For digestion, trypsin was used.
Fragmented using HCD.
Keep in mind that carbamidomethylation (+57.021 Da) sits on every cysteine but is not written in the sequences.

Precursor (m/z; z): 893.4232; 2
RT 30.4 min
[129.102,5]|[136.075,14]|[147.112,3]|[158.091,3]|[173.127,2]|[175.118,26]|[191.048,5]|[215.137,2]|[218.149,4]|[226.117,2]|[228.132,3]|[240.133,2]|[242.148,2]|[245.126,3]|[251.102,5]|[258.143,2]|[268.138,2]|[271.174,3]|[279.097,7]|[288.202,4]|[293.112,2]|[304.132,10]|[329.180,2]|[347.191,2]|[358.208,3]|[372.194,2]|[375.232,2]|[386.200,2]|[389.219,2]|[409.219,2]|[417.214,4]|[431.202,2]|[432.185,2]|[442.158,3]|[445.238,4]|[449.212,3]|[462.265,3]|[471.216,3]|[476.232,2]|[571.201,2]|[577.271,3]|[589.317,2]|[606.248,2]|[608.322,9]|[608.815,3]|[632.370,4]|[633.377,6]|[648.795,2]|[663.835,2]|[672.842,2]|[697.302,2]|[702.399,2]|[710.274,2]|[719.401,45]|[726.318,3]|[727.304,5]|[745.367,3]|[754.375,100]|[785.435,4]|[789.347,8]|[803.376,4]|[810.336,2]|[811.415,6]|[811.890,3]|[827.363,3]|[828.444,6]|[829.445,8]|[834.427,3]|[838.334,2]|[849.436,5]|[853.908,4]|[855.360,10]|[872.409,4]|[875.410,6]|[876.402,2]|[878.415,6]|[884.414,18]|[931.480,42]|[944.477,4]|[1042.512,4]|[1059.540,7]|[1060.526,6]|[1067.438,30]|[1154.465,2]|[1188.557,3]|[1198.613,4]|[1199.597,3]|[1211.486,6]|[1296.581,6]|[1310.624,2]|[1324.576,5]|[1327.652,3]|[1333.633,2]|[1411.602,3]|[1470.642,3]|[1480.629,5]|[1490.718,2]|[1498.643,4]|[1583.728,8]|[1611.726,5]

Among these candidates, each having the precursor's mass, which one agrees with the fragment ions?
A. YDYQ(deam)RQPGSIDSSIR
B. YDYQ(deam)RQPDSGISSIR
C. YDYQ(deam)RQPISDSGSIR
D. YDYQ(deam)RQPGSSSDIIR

YDYQ(deam)RQPDSGISSIR, option B. Matched b and y ions by option: 20 for A, 26 for B, 18 for C and 16 for D.

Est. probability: 0.95
Peak identities: 136.075 = imm Y; 158.091 = y1-NH3; 175.118 = y1; 226.117 = int QP; 240.133 = int SGI-H2O; 251.102 = a2; 258.143 = int SGI; 271.174 = y2-NH3; 279.097 = b2; 288.202 = y2; 293.112 = int YQ(deam); 358.208 = y3-NH3; 375.232 = y3; 442.158 = b3; 445.238 = y4-NH3; 449.212 = int YQ(deam)R; 462.265 = y4; 571.201 = b4; 577.271 = int YQ(deam)RQ; 606.248 = b10 2+; 608.322 = y11 2+; 632.370 = y6; 663.835 = y12-H2O 2+; 672.842 = y12 2+; 697.302 = b12-H2O 2+; 710.274 = b5-NH3; 719.401 = y7; 727.304 = b5; 745.367 = y13-H2O 2+; 754.375 = y13 2+; 803.376 = y14-NH3 2+; 811.890 = y14 2+; 827.363 = a6; 834.427 = y8; 838.334 = b6-NH3; 855.360 = b6; 884.414 = p-H2O 2+; 931.480 = y9; 1042.512 = y10-NH3; 1059.540 = y10; 1067.438 = b8; 1154.465 = b9; 1198.613 = y11-NH3; 1211.486 = b10; 1296.581 = a11; 1324.576 = b11; 1327.652 = y12-NH3; 1411.602 = b12; 1470.642 = a13; 1480.629 = b13-H2O; 1490.718 = y13-NH3; 1498.643 = b13; 1583.728 = a14; 1611.726 = b14